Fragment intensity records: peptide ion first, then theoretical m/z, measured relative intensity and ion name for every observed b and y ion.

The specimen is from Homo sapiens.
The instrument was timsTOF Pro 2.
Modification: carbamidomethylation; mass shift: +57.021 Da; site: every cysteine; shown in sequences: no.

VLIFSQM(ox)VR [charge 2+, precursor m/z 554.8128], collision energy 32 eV
213.160 44 b2
274.187 24 y2
326.244 20 b3
421.223 38 y3
473.312 11 b4
549.281 14 y4
636.313 29 y5
783.382 100 y6
896.466 29 y7
1009.550 8 y8

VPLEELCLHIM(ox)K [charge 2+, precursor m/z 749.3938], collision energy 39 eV
294.148 62 y2
310.213 100 b3
407.232 59 y3
439.255 52 b4
544.291 38 y4
568.298 52 b5
657.375 40 y5
681.382 19 b6
817.406 37 y6
930.490 49 y7
954.496 51 b8
1059.533 26 y8
1188.575 31 y9
1301.659 22 y10

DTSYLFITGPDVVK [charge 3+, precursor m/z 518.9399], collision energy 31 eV
460.277 7 y4
467.177 10 b4
557.329 37 y5
580.261 18 b5
614.351 46 y6
715.398 100 y7
727.330 18 b6
828.483 21 y8
840.414 13 b7
975.551 14 y9
1088.635 11 y10

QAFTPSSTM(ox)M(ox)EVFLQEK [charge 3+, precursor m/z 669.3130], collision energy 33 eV
276.155 87 y2
347.171 82 b3
404.214 83 y3
448.219 49 b4
517.298 44 y4
593.778 92 y9++
632.304 40 b6
664.366 94 y5
719.336 28 b7
763.435 93 y6
779.860 97 y13++
820.384 59 b8
830.384 86 y14++
892.477 100 y7
967.419 69 b9
1039.513 33 y8
1186.548 30 y9
1243.497 33 b11
1602.718 5 b14

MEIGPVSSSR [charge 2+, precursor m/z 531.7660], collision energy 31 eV
261.090 27 b2
431.196 24 b4
436.215 41 y4
535.283 23 y5
632.336 27 y6
689.358 100 y7
802.442 46 y8
888.413 8 b9
931.484 16 y9